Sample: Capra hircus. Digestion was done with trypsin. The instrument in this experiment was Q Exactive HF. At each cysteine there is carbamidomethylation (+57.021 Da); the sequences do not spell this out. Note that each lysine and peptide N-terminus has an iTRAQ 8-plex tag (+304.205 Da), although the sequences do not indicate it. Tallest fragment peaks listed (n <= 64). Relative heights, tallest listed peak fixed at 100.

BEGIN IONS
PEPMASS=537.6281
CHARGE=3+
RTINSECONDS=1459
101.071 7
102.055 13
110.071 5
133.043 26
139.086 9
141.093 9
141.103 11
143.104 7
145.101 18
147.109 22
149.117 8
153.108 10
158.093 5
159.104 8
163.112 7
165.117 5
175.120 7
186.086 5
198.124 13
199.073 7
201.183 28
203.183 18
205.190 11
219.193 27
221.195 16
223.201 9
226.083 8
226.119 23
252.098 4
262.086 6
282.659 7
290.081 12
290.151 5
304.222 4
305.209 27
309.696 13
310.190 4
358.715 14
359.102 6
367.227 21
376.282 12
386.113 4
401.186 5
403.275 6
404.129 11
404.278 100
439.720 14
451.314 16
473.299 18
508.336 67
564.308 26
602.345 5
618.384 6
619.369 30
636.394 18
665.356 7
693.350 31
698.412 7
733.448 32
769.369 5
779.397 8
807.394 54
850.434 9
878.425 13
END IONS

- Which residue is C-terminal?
  Residue: lysine (K).

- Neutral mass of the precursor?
  1609.862 Da, calculated as (m/z − 1.00728) × 3.

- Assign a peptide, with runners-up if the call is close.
  VCENAPQGK
Posterior probability: 0.99

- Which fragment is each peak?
  101.071 is imm. Q, 102.055 is imm. E, 133.043 is imm. C(cam), 158.093 is int NA-CO, 186.086 is int NA, 198.124 is int PQ-CO, 226.119 is int PQ, 262.086 is int CE-CO, 290.081 is int CE, 305.209 is intact tag, 310.190 is y3-NH3++, 358.715 is y4-NH3++, 367.227 is y4++, 376.282 is a1, 404.278 is b1, 451.314 is y1, 508.336 is y2, 564.308 is b2, 618.384 is y3-H2O, 619.369 is y3-NH3, 636.394 is y3, 665.356 is a3, 693.350 is b3, 733.448 is y4, 779.397 is a4, 807.394 is b4, 850.434 is a5, 878.425 is b5

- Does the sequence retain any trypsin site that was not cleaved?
  Missed cleavages: none.

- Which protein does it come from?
  Cadherin-5 (A0A8C2SEM3), residues 530 to 538; the same sequence is also encoded elsewhere (other genes: 2).

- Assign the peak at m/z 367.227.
  Ion y4++ is the peak at m/z 367.227: the last 4 residues (PQGK), charge 2+.